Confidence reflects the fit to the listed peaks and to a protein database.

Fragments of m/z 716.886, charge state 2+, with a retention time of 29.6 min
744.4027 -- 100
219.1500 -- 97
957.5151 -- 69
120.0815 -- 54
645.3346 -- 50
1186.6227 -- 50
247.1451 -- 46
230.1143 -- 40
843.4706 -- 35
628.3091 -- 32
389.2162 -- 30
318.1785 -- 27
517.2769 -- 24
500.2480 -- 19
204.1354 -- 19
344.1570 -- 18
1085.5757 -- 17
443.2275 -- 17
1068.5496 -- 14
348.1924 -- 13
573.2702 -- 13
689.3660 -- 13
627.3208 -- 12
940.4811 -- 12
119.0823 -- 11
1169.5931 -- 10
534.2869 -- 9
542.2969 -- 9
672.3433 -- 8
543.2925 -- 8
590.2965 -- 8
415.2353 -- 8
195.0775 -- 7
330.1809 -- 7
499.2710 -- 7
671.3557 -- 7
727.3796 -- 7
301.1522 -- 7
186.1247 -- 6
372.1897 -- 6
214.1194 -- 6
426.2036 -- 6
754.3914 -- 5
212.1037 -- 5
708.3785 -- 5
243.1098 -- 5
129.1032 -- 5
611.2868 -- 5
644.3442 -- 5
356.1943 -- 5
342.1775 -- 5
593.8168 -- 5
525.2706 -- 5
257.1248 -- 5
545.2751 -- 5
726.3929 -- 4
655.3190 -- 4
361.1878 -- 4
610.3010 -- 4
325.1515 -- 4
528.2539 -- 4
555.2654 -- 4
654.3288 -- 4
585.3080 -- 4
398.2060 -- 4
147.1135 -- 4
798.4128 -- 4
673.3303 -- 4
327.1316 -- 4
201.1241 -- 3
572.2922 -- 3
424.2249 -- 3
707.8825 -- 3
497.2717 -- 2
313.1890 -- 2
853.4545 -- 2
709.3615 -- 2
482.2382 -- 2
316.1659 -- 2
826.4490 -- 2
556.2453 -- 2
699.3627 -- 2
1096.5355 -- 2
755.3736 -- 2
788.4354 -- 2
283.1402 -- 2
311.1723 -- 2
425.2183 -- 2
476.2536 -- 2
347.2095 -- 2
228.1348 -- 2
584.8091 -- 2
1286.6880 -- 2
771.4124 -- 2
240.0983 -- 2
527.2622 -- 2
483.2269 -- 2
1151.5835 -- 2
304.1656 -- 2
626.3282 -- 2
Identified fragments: 147.1135 [y1], 204.1354 [y2], 318.1785 [y3], 389.2162 [y4], 517.2769 [y5], 645.3346 [y6], 744.4027 [y7], 843.4706 [y8], 957.5151 [y9], 1085.5757 [y10], 543.2925 [y10 2+], 1186.6227 [y11], 593.8168 [y11 2+], 247.1451 [b2], 348.1924 [b3], 476.2536 [b4], 590.2965 [b5], 689.3660 [b6], 788.4354 [b7], 129.1032 [y1-H2O], 186.1247 [y2-H2O], 301.1522 [y3-NH3], 372.1897 [y4-NH3], 500.2480 [y5-NH3], 628.3091 [y6-NH3], 727.3796 [y7-NH3], 826.4490 [y8-NH3], 940.4811 [y9-NH3], 1068.5496 [y10-NH3], 1169.5931 [y11-NH3], 584.8091 [y11-H2O 2+], 585.3080 [y11-NH3 2+], 330.1809 [b3-H2O], 573.2702 [b5-NH3], 671.3557 [b6-H2O], 672.3433 [b6-NH3], 771.4124 [b7-NH3], 219.1500 [a2], 707.8825 [parent-H2O 2+], 201.1241 [VT internal], 212.1037 [TQ-H2O internal], 214.1194 [NV internal], 228.1348 [VQ internal], 230.1143 [TQ internal], 243.1098 [QN internal], 257.1248 [QQ internal], 313.1890 [NVV internal], 342.1775 [QNV internal], 344.1570 [TQN internal], 356.1943 [VQQ internal], 443.2275 [VTQN internal], 120.0815 [Imm-F], 708.3785 [parent-H2O 2+ isotope]
Top candidate: FVTQNVVQQANGK [firm]
Calculated mass: 1431.7470 Da
Explained intensity: 83%
Bond coverage: 11 of 12
From protein: Cell division cycle protein 20 homolog B (CDC20B, Q86Y33)
Protein's organism: Homo sapiens
Observed mass: 1431.757 Da

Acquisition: The sample was prepared from Homo sapiens. Fragmentation by HCD.